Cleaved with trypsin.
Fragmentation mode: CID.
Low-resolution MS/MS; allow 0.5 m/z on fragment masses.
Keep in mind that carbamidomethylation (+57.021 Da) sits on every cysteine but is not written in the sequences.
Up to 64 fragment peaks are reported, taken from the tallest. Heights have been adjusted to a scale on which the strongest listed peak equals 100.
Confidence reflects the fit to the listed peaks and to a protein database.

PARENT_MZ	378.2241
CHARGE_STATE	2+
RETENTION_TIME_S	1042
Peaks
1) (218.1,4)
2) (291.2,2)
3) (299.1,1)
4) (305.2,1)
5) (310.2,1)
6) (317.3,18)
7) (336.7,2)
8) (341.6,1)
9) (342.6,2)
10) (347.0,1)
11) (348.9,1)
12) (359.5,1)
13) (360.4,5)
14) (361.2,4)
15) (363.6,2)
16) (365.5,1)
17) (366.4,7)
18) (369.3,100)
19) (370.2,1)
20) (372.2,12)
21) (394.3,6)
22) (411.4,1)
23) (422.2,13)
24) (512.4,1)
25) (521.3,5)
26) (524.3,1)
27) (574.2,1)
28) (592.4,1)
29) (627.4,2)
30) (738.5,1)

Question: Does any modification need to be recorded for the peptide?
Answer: None to report.

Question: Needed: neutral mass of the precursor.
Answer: 754.434 Da = 2 × (m/z − 1.00728).

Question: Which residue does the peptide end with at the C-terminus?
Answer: K (lysine).

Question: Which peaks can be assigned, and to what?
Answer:
218.1 y2
317.3 y3
422.2 b4-NH3
521.3 b5-NH3
369.3 prec-H2O²⁺

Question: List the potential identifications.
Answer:
* QPNVVAK, fairly high, 95%

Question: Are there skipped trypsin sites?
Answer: The peptide contains none.

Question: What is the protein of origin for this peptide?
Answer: Alkaline shock response membrane anchor protein AmaP (NWMN_2088, A0A0H3K9V4), residues 111 to 117.

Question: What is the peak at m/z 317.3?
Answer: At m/z 317.3 the ion is y3, which denotes the last 3 residues (VAK), charge 1+.